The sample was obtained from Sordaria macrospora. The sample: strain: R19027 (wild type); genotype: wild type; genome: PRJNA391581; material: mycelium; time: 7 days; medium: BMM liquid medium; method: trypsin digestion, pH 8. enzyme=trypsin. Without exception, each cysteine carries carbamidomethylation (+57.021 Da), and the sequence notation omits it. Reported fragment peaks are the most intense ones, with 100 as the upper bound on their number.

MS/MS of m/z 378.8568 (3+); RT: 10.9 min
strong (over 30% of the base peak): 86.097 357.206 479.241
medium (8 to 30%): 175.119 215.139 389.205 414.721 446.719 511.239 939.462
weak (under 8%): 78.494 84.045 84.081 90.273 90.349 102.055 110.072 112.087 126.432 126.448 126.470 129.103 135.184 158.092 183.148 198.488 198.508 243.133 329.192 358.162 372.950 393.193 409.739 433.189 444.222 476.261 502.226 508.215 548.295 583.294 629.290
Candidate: IEDIRDAM(ox)R (0.99)
Mods: oxidation on M8; Matched intensity: 84%; Bond coverage: 6 of 8; Protein match: Uncharacterized protein (SMACR_07760, A0A8S8ZPT6); Protein's organism: Sordaria macrospora
Peak annotations:
y1: 175.119
y3: 393.193
y4: 508.215
y6²⁺: 389.205
y7²⁺: 446.719
y8²⁺: 511.239
b2: 243.133
b3: 358.162
y1-NH3: 158.092
y3-CH4SO: 329.192
y4-CH4SO: 444.222
y6-CH4SO²⁺: 357.206
y7-CH4SO²⁺: 414.721
y8-CH4SO²⁺: 479.241
a2: 215.139
immonium E-H2O: 84.045
immonium L/I: 86.097
immonium E: 102.055
immonium R-NH3: 112.087